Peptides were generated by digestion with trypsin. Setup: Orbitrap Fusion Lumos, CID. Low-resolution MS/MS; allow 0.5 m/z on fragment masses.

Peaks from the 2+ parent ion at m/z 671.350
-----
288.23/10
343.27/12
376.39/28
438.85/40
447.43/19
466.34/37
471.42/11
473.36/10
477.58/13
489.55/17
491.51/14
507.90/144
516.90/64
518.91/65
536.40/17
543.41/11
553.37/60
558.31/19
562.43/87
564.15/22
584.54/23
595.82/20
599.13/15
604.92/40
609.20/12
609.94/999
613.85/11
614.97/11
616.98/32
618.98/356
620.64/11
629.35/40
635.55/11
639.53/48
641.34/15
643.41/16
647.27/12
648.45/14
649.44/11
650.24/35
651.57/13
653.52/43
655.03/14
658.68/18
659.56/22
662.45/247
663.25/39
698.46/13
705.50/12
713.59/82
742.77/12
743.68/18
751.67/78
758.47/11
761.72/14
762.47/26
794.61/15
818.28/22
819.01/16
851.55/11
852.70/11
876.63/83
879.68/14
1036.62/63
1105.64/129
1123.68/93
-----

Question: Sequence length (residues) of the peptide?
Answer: The peptide has 9 residues.

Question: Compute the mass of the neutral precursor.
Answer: 1340.685 Da = 2 × (m/z − 1.00728).

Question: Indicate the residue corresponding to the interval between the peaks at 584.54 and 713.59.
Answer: Peak-to-peak difference 129.05; matches glutamate (E), residue mass 129.04.

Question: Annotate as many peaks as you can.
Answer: 466.34 = y4+, 584.54 = b3+, 629.35 = y5+, 662.45 = precursor-H2O++, 713.59 = b4+, 876.63 = b5+, 1036.62 = b6+, 1105.64 = b7-H2O+, 1123.68 = b7+

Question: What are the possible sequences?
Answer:
1. [TMT6plex]-LQLEYC[Carbamidomethyl]SLS	0.99

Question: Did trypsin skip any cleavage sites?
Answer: Missed sites: 0.

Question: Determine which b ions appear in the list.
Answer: b3, b4, b5, b6 and b7.

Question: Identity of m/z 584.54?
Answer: m/z 584.54: b3+, the first 3 residues (LQL), charge 1+.

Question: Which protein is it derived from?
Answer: Ribonuclease inhibitor (RNH1, P13489), residues 147 to 155.